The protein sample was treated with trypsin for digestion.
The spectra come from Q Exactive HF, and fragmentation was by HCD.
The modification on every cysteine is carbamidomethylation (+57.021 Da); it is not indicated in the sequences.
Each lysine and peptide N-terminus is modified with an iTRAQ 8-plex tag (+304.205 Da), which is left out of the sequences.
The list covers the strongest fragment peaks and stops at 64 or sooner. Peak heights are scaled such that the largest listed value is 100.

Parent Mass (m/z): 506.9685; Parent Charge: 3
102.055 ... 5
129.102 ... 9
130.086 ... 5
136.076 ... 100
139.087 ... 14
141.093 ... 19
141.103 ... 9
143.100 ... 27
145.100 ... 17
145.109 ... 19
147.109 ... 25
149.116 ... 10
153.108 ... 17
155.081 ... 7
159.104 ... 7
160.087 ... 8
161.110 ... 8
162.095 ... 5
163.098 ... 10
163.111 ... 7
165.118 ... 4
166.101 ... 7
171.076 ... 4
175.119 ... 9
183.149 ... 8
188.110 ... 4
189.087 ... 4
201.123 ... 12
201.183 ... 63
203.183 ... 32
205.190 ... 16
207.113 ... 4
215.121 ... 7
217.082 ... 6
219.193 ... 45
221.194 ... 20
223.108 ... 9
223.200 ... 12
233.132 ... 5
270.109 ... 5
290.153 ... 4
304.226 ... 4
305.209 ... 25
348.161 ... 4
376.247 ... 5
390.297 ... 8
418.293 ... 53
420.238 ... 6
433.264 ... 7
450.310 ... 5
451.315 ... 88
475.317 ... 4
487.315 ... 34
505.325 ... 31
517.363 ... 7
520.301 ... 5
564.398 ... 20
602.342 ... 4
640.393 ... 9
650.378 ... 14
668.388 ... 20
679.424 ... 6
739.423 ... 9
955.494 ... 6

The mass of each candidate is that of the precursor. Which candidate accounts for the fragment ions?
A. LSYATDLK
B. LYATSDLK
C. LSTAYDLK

A, i.e. LSYATDLK. The counts of b and y ions that match are 8 for A, 5 for B and 6 for C.

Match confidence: 99%
Peak annotations: 451.315 is y1 | 564.398 is y2 | 679.424 is y3 | 418.293 is b1 | 505.325 is b2 | 668.388 is b3 | 739.423 is b4 | 955.494 is b6 | 487.315 is b2-H2O | 650.378 is b3-H2O | 390.297 is a1 | 640.393 is a3 | 189.087 is int TD-CO | 217.082 is int TD | 136.076 is imm Y | 305.209 is cleaved tag